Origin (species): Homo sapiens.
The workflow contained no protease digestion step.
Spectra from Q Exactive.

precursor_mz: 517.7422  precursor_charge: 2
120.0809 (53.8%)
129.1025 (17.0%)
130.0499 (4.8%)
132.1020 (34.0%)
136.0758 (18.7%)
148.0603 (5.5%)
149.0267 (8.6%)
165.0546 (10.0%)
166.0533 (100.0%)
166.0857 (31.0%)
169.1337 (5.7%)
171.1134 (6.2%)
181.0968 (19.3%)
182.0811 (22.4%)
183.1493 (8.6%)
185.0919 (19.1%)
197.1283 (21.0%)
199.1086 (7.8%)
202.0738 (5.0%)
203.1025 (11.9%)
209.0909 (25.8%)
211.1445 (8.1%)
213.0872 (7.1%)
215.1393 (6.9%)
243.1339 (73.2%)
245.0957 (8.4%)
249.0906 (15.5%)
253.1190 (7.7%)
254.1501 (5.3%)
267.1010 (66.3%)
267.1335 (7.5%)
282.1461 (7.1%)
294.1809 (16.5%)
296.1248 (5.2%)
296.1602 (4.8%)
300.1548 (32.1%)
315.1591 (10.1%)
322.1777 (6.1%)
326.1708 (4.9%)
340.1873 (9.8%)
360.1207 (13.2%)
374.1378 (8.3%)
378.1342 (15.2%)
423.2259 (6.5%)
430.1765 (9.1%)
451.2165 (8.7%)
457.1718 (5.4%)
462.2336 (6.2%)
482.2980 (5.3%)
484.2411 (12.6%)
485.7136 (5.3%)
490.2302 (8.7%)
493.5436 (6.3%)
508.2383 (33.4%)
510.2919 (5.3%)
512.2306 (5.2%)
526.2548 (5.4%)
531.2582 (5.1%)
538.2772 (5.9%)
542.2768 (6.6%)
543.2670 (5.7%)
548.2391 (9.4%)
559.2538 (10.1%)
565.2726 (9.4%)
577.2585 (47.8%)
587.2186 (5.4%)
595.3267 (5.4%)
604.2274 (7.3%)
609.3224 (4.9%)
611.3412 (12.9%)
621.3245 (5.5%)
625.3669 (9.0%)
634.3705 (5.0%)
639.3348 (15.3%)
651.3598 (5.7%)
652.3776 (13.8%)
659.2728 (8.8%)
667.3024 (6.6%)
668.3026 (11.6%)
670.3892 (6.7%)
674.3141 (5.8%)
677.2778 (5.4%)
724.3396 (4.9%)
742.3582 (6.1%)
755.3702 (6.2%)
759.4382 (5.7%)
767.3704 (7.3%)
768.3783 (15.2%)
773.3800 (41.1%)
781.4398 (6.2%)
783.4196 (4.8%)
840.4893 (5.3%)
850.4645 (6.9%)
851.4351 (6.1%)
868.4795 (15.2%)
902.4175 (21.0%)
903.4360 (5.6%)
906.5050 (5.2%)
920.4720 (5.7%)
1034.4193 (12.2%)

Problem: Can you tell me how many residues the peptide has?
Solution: 9 residues long.

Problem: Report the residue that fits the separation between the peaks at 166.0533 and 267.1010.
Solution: Subtraction gives 101.0477, which matches the residue mass of threonine (T) (101.0477).

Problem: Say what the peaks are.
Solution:
* 166.0533 = y1 +M(+15.99)
* 267.1010 = y2 +T
* 340.1873 = b3 +EPL
* 526.2548 = b5 +EG
* 639.3348 = b6 +L
* 768.3783 = b7 +E
* 203.1025 = y2-CH4SO
* 249.0906 = y2-H2O
* 378.1342 = y3-H2O
* 548.2391 = y5-H2O
* 677.2778 = y6-H2O
* 209.0909 = b2-H2O
* 322.1777 = b3-H2O
* 451.2165 = b4-H2O
* 508.2383 = b5-H2O
* 621.3245 = b6-H2O
* 199.1086 = a2
* 611.3412 = a6
* 282.1461 = internal LEG-H2O
* 300.1548 = internal LEG
* 510.2919 = internal PLEGL

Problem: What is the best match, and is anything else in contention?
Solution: EPLEGLETM(+15.99) - 99%

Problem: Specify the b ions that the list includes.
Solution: b3, b5, b6 and b7.

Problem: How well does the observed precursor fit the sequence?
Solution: That is an error of +5.9 ppm, since the calculated m/z is 517.7392.

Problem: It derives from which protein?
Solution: DNA-3-methyladenine glycosylase (MPG, P29372), residues 185 to 193.